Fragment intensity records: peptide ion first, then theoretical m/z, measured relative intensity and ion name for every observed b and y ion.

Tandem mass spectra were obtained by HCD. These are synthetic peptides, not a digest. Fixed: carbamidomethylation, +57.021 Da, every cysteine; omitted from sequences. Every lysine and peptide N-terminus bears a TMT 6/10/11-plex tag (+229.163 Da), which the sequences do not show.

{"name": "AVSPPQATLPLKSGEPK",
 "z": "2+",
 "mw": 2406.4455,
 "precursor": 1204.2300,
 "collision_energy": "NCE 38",
 "msms": {"301.207": [999, "b1"], "376.276": [200, "y1"], "400.276": [809, "b2"], "473.328": [939, "y2"], "487.308": [799, "b3"], "584.361": [70, "b4"], "602.371": [40, "y3"], "657.413": [110, "y8 2+"], "659.393": [120, "y4"], "713.955": [30, "y9 2+"], "746.425": [190, "y5"], "764.479": [20, "y10 2+"], "799.998": [20, "y11 2+"], "809.472": [110, "b6"], "880.509": [110, "b7"], "912.553": [60, "y13 2+"], "961.080": [110, "y14 2+"], "968.069": [10, "b15 2+"], "981.557": [130, "b8"], "1004.596": [10, "y15 2+"], "1094.641": [90, "b9"], "1103.682": [140, "y6"], "1216.767": [40, "y7"], "1304.778": [20, "b11"], "1313.819": [490, "y8"], "1426.903": [80, "y9"], "1527.951": [50, "y10"], "1598.988": [30, "y11"], "1824.099": [30, "y13"], "1921.152": [40, "y14"]}}

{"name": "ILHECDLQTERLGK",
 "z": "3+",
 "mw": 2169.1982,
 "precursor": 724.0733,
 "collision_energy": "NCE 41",
 "msms": {"297.202": [90, "b3 2+"], "343.254": [999, "b1"], "361.724": [140, "b4 2+"], "376.276": [220, "y1"], "433.297": [669, "y2"], "441.739": [130, "b5 2+"], "456.338": [809, "b2"], "499.252": [809, "b6 2+"], "546.381": [490, "y3"], "555.794": [170, "b7 2+"], "587.361": [659, "y8 2+"], "593.397": [340, "b3"], "722.440": [170, "b4"], "724.890": [270, "y10 2+"], "789.411": [240, "y11 2+"], "857.941": [589, "y12 2+"], "914.483": [320, "y13 2+"], "932.573": [140, "y6"], "997.497": [549, "b6"], "1173.715": [230, "y8"], "1288.742": [130, "y9"], "1448.773": [150, "y10"], "1577.815": [270, "y11"]}}

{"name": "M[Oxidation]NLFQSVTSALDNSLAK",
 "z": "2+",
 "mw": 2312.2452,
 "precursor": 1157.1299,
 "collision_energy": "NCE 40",
 "msms": {"376.276": [999, "y1"], "377.206": [120, "b1"], "447.313": [659, "y2"], "491.249": [160, "b2"], "560.397": [260, "y3"], "604.333": [180, "b3"], "647.429": [300, "y4"], "751.401": [110, "b4"], "761.472": [719, "y5"], "876.499": [320, "y6"], "879.460": [100, "b5"], "966.492": [60, "b6"], "989.583": [240, "y7"], "1060.620": [210, "y8"], "1065.560": [50, "b7"], "1147.652": [290, "y9"], "1166.608": [20, "b8"], "1248.700": [350, "y10"], "1347.768": [120, "y11"], "1434.800": [220, "y12"], "1552.788": [20, "b12"], "1562.859": [80, "y13"], "1709.927": [90, "y14"], "1937.054": [20, "y16"]}}

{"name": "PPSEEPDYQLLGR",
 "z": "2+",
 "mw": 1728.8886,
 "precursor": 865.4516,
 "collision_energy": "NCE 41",
 "msms": {"175.119": [330, "y1"], "232.140": [120, "y2"], "327.223": [60, "b1"], "345.224": [110, "y3"], "424.276": [10, "b2"], "458.309": [120, "y4"], "511.308": [60, "b3"], "586.367": [70, "y5"], "640.350": [210, "b4"], "749.430": [999, "y6"], "769.393": [380, "b5"], "864.457": [20, "y7"], "866.446": [10, "b6"], "961.510": [350, "y8"], "981.473": [370, "b7"], "1090.553": [60, "y9"], "1144.536": [60, "b8"], "1219.595": [20, "y10"], "1272.595": [50, "b9"], "1306.627": [20, "y11"], "1385.679": [10, "b10"], "1403.680": [90, "y12"]}}